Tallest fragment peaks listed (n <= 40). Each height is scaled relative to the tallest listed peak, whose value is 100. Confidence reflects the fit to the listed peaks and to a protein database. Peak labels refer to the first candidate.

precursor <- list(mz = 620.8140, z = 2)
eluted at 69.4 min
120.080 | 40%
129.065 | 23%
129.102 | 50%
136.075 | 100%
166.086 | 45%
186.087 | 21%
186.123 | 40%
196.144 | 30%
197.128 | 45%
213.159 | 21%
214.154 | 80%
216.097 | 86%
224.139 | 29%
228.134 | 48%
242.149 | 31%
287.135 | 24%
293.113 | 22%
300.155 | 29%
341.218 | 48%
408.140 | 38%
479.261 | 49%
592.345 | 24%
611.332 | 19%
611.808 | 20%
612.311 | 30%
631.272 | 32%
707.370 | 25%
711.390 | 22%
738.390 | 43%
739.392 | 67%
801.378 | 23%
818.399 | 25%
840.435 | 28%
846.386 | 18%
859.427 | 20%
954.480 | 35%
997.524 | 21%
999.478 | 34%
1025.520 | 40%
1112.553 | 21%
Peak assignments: y1+ at 166.086, y5+ at 479.261, y6+ at 592.345, y7+ at 707.370, y9+ at 999.478, y10+ at 1112.553, b2+ at 242.149, y8-H2O+ at 818.399, b2-H2O+ at 224.139, b5-H2O+ at 631.272, b7-H2O+ at 801.378, a2+ at 214.154, p-H2O++ at 611.808, GA internal at 129.065, GK internal at 186.123, YE internal at 293.113, YED internal at 408.140, Imm-F at 120.080, Imm-Y at 136.075, p-H2O++ M+1 at 612.311
Peptide: QLYEDIGKGAF
Conf.: confident, 99%
Modifications: none | Chemical formula: C57H85N13O18 | Theoretical neutral mass: 1239.6136 Da | Precursor error: -0.1 ppm | Matched intensity: 50% | Bonds covered: 6 of 10 | Protein: Calcium/calmodulin-dependent protein kinase type II subunit beta (CAMK2B, Q13554) | Precursor neutral mass: 1239.613 Da | Residues whose order the peaks leave open: Y3-E4, G7-A10

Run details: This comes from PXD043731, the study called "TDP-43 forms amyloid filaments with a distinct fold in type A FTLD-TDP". In terms of species, the sample is from Homo sapiens. Enzyme: chymotrypsin. The mass spectrometer used was Orbitrap Eclipse, with HCD as the fragmentation method.